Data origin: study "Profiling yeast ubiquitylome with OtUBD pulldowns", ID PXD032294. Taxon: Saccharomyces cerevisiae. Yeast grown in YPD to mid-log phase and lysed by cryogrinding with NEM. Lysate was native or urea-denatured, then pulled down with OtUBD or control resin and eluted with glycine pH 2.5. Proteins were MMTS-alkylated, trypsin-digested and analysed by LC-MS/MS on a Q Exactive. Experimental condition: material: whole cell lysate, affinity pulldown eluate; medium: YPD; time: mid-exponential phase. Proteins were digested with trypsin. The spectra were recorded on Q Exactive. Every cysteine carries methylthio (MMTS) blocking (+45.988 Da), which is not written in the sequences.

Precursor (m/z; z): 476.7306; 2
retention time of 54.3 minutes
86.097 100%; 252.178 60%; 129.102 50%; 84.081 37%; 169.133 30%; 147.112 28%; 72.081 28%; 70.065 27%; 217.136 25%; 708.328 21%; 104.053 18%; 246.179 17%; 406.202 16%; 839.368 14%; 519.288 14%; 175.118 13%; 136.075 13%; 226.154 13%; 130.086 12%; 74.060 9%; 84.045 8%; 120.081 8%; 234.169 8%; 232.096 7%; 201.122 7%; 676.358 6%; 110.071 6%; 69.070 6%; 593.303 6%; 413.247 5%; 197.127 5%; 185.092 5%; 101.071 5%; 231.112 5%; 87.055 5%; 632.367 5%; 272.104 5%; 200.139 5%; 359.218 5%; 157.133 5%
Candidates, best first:
#1 IMDNNFAK (prob. 99%)
Formula: C41H65N11O13S | Explained intensity: 51% | Cleavages seen: 4 of 7 | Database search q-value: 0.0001 | From protein: Inositol hexakisphosphate and diphosphoinositol-pentakisphosphate kinase (VIP1, Q06685) | Residues: 775-782 | Taxon: Saccharomyces cerevisiae | Precursor neutral mass: 951.447 Da
Assigned peaks: 84.081 is imm. K-17; 86.097 is imm. L/I; 87.055 is imm. N; 104.053 is imm. M; 120.081 is imm. F; 129.102 is y(1)-18; 130.086 is y(1)-17; 147.112 is y(1); 200.139 is y(2)-18; 201.122 is y(2)-17; 217.136 is a(2); 593.303 is y(5); 708.328 is y(6); 839.368 is y(7)